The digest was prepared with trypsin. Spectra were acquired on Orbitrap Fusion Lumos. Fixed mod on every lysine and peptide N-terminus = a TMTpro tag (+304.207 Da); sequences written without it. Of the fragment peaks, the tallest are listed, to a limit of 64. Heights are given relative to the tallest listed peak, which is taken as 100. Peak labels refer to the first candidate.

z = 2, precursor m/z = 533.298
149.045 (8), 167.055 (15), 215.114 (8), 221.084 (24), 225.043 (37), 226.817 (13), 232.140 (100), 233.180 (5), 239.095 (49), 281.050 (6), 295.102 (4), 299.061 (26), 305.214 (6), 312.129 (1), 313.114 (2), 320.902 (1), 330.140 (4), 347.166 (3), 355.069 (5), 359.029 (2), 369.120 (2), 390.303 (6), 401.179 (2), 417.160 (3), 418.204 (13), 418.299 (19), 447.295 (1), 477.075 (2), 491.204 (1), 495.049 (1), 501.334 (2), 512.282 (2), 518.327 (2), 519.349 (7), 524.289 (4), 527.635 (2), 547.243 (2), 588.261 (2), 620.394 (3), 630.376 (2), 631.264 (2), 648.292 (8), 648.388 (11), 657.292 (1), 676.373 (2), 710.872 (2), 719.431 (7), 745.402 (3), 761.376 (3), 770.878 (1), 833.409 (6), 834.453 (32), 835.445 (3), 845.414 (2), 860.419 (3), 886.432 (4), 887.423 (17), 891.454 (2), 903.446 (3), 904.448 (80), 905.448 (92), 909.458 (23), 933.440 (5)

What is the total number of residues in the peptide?
It has 7 residues.

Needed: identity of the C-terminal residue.
It is arginine (R).

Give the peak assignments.
232.14 [y2], 347.17 [y3], 418.20 [y4], 547.24 [y5], 648.29 [y6], 418.30 [b1], 519.35 [b2], 648.39 [b3], 719.43 [b4], 834.45 [b5], 215.11 [y2-17], 330.14 [y3-17], 401.18 [y4-17], 631.26 [y6-17], 501.33 [b2-18], 630.38 [b3-18], 390.30 [a1], 620.39 [a3], 524.29 [p-18^2+], 417.16 [internal TEAD], 305.21 [whole tag]

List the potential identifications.
ITEADGR
Probability correct: 99%

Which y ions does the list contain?
y2, y3, y4, y5 and y6.